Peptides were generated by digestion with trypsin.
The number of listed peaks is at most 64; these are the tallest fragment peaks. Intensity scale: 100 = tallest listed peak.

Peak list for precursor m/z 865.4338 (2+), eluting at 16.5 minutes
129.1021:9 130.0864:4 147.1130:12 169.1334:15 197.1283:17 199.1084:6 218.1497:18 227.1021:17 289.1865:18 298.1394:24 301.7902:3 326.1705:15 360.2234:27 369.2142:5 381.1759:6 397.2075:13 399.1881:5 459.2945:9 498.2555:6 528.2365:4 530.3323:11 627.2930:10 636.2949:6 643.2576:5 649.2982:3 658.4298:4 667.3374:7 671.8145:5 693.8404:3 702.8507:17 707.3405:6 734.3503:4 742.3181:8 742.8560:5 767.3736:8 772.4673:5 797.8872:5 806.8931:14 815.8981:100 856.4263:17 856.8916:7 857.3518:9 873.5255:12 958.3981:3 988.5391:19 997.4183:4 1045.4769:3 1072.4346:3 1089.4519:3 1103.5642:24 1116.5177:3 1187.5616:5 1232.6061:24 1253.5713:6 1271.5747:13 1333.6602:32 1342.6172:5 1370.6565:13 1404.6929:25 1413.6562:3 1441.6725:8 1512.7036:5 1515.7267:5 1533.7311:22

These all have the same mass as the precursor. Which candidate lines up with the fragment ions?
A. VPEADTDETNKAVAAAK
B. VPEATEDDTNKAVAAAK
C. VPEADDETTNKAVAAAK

B - VPEATEDDTNKAVAAAK.

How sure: almost certain, 99%
Peak labels: 129.1021: y1-H2O, 130.0864: y1-NH3, 147.1130: y1, 169.1334: a2, 197.1283: b2, 199.1084: PE-CO internal, 218.1497: y2, 227.1021: PE internal, 289.1865: y3, 298.1394: PEA internal, 326.1705: b3, 360.2234: y4, 369.2142: a4, 397.2075: b4, 399.1881: PEAT internal, 459.2945: y5, 498.2555: b5, 530.3323: y6, 627.2930: b6, 636.2949: b12^2+, 643.2576: PEATED internal, 658.4298: y7, 667.3374: y13^2+, 693.8404: y14-H2O^2+, 702.8507: y14^2+, 742.3181: b7, 767.3736: y15^2+, 772.4673: y8, 806.8931: y16-H2O^2+, 815.8981: y16^2+, 856.4263: precursor-H2O^2+, 857.3518: b8, 873.5255: y9, 958.3981: b9, 988.5391: y10, 1072.4346: b10, 1103.5642: y11, 1232.6061: y12, 1253.5713: b12-H2O, 1271.5747: b12, 1333.6602: y13, 1370.6565: b13, 1404.6929: y14, 1441.6725: b14, 1512.7036: b15, 1515.7267: y15-H2O, 1533.7311: y15